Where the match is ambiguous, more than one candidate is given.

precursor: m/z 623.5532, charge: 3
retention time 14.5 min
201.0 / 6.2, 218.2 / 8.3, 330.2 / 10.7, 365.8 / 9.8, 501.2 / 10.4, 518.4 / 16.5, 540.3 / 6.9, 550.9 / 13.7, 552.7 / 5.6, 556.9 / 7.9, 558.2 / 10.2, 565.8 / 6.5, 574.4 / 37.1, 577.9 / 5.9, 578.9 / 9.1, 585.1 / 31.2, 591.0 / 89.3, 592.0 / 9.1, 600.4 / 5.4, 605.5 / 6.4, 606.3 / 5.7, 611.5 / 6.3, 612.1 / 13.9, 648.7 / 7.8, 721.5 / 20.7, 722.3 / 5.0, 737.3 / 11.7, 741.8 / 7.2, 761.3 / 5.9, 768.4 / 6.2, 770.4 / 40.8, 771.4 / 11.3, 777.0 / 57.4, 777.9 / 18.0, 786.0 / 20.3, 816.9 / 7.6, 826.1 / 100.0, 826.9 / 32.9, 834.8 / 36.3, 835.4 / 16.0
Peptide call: AEEGGES[Phospho]EGDAS[Phospho]EKDAK (99%)
PTMs: phosphorylation on S7 and phosphorylation on S12
Calculated mass: 1867.6398 Da
Mass error: -1.1 ppm
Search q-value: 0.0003
Protein match: 17S U2 SnRNP complex component HTATSF1 (Htatsf1, Q8BGC0)
Position in protein: 435-451
Precursor neutral mass: 1867.638 Da
Residues whose order the peaks leave open: A1-E2, G5-E6, S7-E8, G9-D15, A16-K17
Annotated peaks:
201.0 / 6.2 (b2), 218.2 / 8.3 (y2), 330.2 / 10.7 (b3), 365.8 / 9.8 (y7-98^2+), 501.2 / 10.4 (y9^2+), 518.4 / 16.5 (unassigned), 540.3 / 6.9 (unassigned), 550.9 / 13.7 (unassigned), 552.7 / 5.6 (unassigned), 556.9 / 7.9 (unassigned), 558.2 / 10.2 (unassigned), 565.8 / 6.5 (unassigned), 574.4 / 37.1 (unassigned), 577.9 / 5.9 (unassigned), 578.9 / 9.1 (unassigned), 585.1 / 31.2 (unassigned), 591.0 / 89.3 (parent-98^3+), 592.0 / 9.1 (unassigned), 600.4 / 5.4 (unassigned), 605.5 / 6.4 (unassigned), 606.3 / 5.7 (unassigned), 611.5 / 6.3 (unassigned), 612.1 / 13.9 (unassigned), 648.7 / 7.8 (y11^2+), 721.5 / 20.7 (y14-98^2+), 722.3 / 5.0 (unassigned), 737.3 / 11.7 (unassigned), 741.8 / 7.2 (y13^2+), 761.3 / 5.9 (y14-18^2+), 768.4 / 6.2 (unassigned), 770.4 / 40.8 (y14^2+), 771.4 / 11.3 (unassigned), 777.0 / 57.4 (unassigned), 777.9 / 18.0 (unassigned), 786.0 / 20.3 (y15-98^2+), 816.9 / 7.6 (unassigned), 826.1 / 100.0 (b15^2+ or y15-18^2+), 826.9 / 32.9 (unassigned), 834.8 / 36.3 (y15^2+), 835.4 / 16.0 (unassigned)

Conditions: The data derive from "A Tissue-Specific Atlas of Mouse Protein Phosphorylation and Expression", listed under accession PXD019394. The sample under study is from Mus musculus. The proteins underwent trypsin digestion. The spectra come from LTQ Orbitrap, and fragmentation was by CID. Fragment masses are of low resolution, good to about 0.5 m/z.